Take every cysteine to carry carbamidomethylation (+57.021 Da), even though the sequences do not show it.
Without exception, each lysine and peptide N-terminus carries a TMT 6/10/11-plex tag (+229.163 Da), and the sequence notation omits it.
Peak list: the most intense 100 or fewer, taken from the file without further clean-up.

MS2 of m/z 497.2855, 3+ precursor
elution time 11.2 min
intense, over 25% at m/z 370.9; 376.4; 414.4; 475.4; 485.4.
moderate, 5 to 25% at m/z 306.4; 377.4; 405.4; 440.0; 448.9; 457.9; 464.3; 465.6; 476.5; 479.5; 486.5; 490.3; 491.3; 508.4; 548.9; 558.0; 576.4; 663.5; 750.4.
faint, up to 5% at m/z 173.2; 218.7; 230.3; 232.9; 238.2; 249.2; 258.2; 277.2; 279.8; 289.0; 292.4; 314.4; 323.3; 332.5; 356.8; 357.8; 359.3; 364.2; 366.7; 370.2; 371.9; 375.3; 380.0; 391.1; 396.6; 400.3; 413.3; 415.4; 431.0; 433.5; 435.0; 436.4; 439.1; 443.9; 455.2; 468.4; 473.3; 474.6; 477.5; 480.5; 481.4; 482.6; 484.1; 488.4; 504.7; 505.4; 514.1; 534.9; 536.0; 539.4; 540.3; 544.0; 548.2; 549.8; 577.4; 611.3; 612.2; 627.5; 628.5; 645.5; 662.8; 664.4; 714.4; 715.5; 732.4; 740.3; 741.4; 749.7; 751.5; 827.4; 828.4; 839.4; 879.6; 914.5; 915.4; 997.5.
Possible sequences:
- PHFESSTVK (99%)
Modified residues: only the fixed ones
Mass error: +0.3 ppm
Bonds covered: 7 of 8
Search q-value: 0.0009
Source protein: Band 4.1-like protein 3 (EPB41L3, Q9Y2J2)
Position in protein: 944-952
Species: Homo sapiens
Residues the ladder does not order: P1-H2
Explained peaks:
- y2, 475.4
- y3, 576.4
- y4, 663.5
- y5, 750.4
- b2, 464.3
- b3, 611.3
- b3++, 306.4
- b4, 740.3
- b4++, 370.9
- b5, 827.4
- b5++, 414.4
- b6++, 457.9
- b7++, 508.4
- b8++, 558.0
- b5-H2O++, 405.4
- b6-H2O++, 448.9
- b8-H2O++, 548.9
- y2 isotope, 476.5
- y3 isotope, 577.4
- b3 isotope, 612.2
- y4 isotope, 664.4
- b4 isotope, 741.4
- y5 isotope, 751.5
- b5 isotope, 828.4

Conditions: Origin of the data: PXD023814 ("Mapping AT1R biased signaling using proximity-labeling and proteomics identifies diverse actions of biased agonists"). Sample origin: Homo sapiens. Sample details: material: cells (streptavidin-enriched proximity-labeled proteins); genotype: doxycycline-inducible AT1R-APEX overexpression; extract: biotin-streptavidin enrichment; method: TMT multiplexed labeling, Orbitrap. Proteins were cut into peptides with trypsin. The fragmentation method was CID. Fragment m/z values are accurate only to about 0.5.